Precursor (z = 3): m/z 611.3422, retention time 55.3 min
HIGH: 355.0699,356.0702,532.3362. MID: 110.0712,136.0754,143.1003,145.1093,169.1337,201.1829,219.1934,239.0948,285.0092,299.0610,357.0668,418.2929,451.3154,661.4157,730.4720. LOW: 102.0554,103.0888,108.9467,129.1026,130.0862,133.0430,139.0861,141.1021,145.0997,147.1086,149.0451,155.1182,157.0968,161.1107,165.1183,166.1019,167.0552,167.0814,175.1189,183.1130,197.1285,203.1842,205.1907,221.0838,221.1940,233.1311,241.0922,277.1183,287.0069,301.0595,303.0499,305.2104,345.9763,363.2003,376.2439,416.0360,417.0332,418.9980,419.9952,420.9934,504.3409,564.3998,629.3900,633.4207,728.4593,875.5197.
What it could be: {"[iTRAQ8plex]-LNPVFEPS[Phospho]IK[iTRAQ8plex]": "99%"}
Mods: an iTRAQ 8-plex tag on the N-terminus, phosphorylation on S8 and an iTRAQ 8-plex tag on K10; Elemental formula: C68[13C]14H135N18[15N]2O24P; Calculated mass: 1831.0106 Da; Bonds covered: 7 of 9; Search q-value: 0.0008; Organism: Drosophila melanogaster
Fragment annotation:
102.0554: immonium E
305.2104: tag ion
418.2929: b1
451.3154: y1
504.3409: a2
532.3362: b2
564.3998: y2
629.3900: b3
633.4207: y3-H3PO4
728.4593: b4
730.4720: y4-H3PO4
875.5197: b5

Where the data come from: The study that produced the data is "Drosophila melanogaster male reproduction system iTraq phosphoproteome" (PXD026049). The specimen is from Drosophila melanogaster. Experimental condition: material: male reproductive system (testis, accessory gland, ejaculatory duct, ejaculatory bulb); extract: TiO2 phosphopeptide enrichment; mixed conditions: Wolbachia wMel-infected and uninfected males, 3 replicates each. The proteins were cleaved with trypsin. Acquisition details: instrument Q Exactive HF, fragmentation HCD.